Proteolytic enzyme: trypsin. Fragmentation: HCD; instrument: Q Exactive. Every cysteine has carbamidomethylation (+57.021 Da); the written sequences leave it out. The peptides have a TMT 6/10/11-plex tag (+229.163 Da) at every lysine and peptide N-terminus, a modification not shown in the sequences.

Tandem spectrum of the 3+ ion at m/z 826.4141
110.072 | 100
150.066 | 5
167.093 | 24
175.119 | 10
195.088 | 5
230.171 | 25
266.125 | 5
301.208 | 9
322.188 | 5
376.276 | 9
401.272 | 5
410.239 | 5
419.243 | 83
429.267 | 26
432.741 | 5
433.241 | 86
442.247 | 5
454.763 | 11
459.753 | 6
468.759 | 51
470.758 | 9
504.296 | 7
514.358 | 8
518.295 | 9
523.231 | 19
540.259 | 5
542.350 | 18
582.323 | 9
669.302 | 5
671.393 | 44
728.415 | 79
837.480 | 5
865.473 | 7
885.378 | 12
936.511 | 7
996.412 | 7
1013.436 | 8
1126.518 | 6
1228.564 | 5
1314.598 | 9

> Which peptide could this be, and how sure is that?
AQLEGHAVQSTLQSEEW[+31.9898]FR (prob. 90%)

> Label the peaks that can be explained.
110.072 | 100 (H immonium)
150.066 | 5 (unassigned)
167.093 | 24 (int GH-CO)
175.119 | 10 (y1)
195.088 | 5 (int GH)
230.171 | 25 (tag ion)
266.125 | 5 (int GHA)
301.208 | 9 (b1)
322.188 | 5 (y2)
376.276 | 9 (unassigned)
401.272 | 5 (a2)
410.239 | 5 (unassigned)
419.243 | 83 (unassigned)
429.267 | 26 (b2)
432.741 | 5 (unassigned)
433.241 | 86 (b6 2+)
442.247 | 5 (unassigned)
454.763 | 11 (unassigned)
459.753 | 6 (b7-H2O 2+)
468.759 | 51 (b7 2+)
470.758 | 9 (unassigned)
504.296 | 7 (unassigned)
514.358 | 8 (a3)
518.295 | 9 (b8 2+)
523.231 | 19 (y3-NH3)
540.259 | 5 (y3)
542.350 | 18 (b3)
582.323 | 9 (b9 2+)
669.302 | 5 (y4)
671.393 | 44 (b4)
728.415 | 79 (b5)
837.480 | 5 (a6)
865.473 | 7 (b6)
885.378 | 12 (y6)
936.511 | 7 (b7)
996.412 | 7 (y7-NH3)
1013.436 | 8 (y7)
1126.518 | 6 (y8)
1228.564 | 5 (unassigned)
1314.598 | 9 (y10)